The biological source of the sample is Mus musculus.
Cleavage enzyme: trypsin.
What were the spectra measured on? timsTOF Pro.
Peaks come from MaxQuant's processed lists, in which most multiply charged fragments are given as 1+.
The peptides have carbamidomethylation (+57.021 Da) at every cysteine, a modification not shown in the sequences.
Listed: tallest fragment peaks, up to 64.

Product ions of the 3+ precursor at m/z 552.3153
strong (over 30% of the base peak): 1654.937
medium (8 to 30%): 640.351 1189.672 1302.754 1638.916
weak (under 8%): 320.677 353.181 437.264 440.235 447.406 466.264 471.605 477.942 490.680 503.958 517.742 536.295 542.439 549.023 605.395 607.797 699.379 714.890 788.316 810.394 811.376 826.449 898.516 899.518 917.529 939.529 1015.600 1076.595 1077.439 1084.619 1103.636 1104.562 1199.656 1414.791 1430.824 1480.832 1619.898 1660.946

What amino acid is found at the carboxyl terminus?
R (arginine).

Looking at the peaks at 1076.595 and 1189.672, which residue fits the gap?
Gap: 113.077 | Match: leucine or isoleucine (L/I) | Residue mass: 113.084

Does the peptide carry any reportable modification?
Yes (cyclisation to pyroglutamate on the N-terminus).

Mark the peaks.
440.235  y3+
640.351  y5+
320.677  y5++
826.449  y7+
939.529  y8+
1076.595  y9+
1189.672  y10+
1302.754  y11+
1430.824  y12+
353.181  b3+
466.264  b4+
1015.600  b9+
1480.832  b13+
536.295  y4-NH3+
699.379  b6-NH3+
898.516  b8-H2O+
1084.619  b10-H2O+
1654.937  prec+

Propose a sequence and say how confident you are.
[Gln->pyro-Glu]-QLQLLHLSVSLQHR (prob. 99%)

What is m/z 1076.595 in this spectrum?
You are looking at y9+ at m/z 1076.595, which corresponds to the last 9 residues (HLSVSLQHR), charge 1+.